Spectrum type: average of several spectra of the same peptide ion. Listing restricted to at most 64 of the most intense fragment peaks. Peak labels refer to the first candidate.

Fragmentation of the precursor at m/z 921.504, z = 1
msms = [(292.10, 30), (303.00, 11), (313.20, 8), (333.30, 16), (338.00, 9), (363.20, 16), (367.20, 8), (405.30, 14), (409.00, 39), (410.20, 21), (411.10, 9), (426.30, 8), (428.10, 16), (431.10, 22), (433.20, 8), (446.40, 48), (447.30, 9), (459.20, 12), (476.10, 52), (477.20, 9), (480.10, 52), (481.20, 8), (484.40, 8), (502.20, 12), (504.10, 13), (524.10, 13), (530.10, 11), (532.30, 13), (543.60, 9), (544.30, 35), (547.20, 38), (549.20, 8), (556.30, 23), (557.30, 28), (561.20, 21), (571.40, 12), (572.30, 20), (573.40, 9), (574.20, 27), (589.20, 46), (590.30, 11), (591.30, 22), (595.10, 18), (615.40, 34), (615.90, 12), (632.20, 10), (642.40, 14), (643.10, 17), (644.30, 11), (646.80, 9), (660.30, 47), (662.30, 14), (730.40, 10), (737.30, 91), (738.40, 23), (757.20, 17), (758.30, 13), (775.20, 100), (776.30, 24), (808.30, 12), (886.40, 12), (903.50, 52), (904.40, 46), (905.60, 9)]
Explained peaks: y5 (574.20); y6 +Y (737.30); y7 +A (808.30); b4 (476.10); b5 +L (589.20); b6 +A (660.30); b7 +D (775.20); y4-H2O (428.10); b7-H2O (757.20); a5 (561.20); b4 isotope (477.20); b5 isotope (590.30); y6 isotope (738.40); b7 isotope (776.30)
Call: LAYQLADK (confidence 99%)
Modified residues: none; Elemental formula: C42H68N10O13; Monoisotopic mass: 920.4967 Da; Backbone bonds with an ion: 7 of 7; Source protein: Bifunctional protein PutA (putA, P09546); Position in protein: 127-134; Protein's organism: Escherichia coli; Order taken from the database: none

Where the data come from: The sample comes from Escherichia coli. Peptides were fragmented with CID. Fragment tolerance: 0.5 m/z.